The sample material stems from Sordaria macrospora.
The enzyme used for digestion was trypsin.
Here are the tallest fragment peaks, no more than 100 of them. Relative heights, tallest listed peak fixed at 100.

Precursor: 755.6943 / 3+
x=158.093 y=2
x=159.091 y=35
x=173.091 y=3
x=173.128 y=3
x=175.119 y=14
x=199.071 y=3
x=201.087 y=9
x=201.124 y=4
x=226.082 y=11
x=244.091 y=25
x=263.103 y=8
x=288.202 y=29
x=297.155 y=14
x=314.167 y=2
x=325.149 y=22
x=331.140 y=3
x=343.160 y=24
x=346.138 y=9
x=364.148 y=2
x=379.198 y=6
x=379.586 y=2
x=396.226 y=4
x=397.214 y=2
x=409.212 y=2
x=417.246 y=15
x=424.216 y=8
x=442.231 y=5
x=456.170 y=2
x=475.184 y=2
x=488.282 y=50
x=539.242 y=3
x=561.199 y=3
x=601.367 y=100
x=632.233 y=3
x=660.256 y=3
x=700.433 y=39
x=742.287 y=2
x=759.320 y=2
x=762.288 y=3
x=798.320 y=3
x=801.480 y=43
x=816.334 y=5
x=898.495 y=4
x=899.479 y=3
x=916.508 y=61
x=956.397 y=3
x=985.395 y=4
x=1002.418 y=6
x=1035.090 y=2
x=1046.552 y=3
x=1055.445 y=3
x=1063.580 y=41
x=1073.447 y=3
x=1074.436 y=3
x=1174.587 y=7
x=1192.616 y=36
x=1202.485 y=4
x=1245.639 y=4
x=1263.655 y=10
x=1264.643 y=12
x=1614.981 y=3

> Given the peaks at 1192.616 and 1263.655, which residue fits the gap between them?
The residue matching the gap of 71.039 is alanine (A), residue mass 71.037.

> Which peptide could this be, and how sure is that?
ENVVDDSGWAEFDTVLAELR, secure

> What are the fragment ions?
- 158.093: y1-NH3
- 159.091: imm. W
- 173.091: int(AE-CO)
- 173.128: int(TV-CO)
- 175.119: y1
- 201.087: int(AE)
- 201.124: int(TV)
- 226.082: b2-H2O
- 244.091: b2
- 263.103: int(FD)
- 288.202: y2
- 325.149: b3-H2O
- 331.140: int(SGW)
- 343.160: b3
- 346.138: int(FDT-H2O)
- 364.148: int(FDT)
- 417.246: y3
- 424.216: b4-H2O
- 442.231: b4
- 488.282: y4
- 539.242: b5-H2O
- 601.367: y5
- 700.433: y6
- 742.287: b7-NH3
- 759.320: b7
- 798.320: b8-H2O
- 801.480: y7
- 816.334: b8
- 898.495: y8-H2O
- 899.479: y8-NH3
- 916.508: y8
- 985.395: b9-NH3
- 1002.418: b9
- 1046.552: y9-NH3
- 1055.445: b10-H2O
- 1063.580: y9
- 1073.447: b10
- 1192.616: y10
- 1202.485: b11
- 1245.639: y11-H2O
- 1263.655: y11

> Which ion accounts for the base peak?
That peak, m/z 601.367, is y5: the last 5 residues (LAELR), charge 1+.